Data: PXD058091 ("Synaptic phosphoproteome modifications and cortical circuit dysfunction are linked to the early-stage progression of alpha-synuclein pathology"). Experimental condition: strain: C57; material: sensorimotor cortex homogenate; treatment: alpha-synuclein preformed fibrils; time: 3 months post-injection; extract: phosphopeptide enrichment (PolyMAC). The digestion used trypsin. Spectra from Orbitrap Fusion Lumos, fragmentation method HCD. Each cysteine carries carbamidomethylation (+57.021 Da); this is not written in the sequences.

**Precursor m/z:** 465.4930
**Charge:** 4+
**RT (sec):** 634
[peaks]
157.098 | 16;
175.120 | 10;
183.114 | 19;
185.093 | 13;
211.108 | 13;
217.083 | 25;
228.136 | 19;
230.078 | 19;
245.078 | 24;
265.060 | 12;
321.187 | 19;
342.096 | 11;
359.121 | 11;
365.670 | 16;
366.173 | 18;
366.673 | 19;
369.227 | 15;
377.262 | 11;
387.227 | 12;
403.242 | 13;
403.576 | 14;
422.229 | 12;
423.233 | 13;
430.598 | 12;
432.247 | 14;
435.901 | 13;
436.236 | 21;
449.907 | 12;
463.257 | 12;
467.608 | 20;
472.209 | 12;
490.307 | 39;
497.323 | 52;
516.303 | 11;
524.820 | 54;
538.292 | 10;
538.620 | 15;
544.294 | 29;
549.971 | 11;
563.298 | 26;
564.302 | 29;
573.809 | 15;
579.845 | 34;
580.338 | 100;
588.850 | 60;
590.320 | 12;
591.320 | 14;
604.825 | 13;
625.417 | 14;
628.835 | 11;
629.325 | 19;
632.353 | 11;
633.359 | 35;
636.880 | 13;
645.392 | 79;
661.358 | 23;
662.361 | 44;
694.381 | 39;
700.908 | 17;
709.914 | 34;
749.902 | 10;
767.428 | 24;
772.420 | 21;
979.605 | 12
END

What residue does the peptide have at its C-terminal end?
It is lysine (K).

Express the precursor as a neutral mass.
Take the m/z, subtract 1.00728, multiply what remains by 4, and you get 1857.943 Da.

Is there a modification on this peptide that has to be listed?
Yes. Modification(s): phosphorylation on S7.

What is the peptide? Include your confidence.
LNDELQS[Phospho]PEKKPRPK (99%)

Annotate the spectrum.
b_2-NH3 211.108 | b_2 228.136 | internal NDE 359.121 | y_6++ 377.262 | y_11+++ 463.257 | b_4 472.209 | y_8++ 490.307 | y_4 497.323 | y_9-H3PO4++ 524.820 | y_9++ 573.809 | y_10-H3PO4++ 588.850 | y_5 625.417 | y_10-H2O++ 628.835 | y_10-NH3++ 629.325 | y_11-H3PO4++ 645.392 | y_11++ 694.381 | y_12-H3PO4++ 709.914 | y_12-H2O++ 749.902 | y_13-H3PO4++ 767.428 | y_8 979.605

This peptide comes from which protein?
480-kDa ankyrinG (Ank3, W6PPR4), residues 2592 to 2606.

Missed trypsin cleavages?
1 (after K10).

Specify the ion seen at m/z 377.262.
The annotation at m/z 377.262 is y_6++, which stands for the last 6 residues (KKPRPK), charge 2+.

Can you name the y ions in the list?
y4, y5, y6, y8, y9 and y11.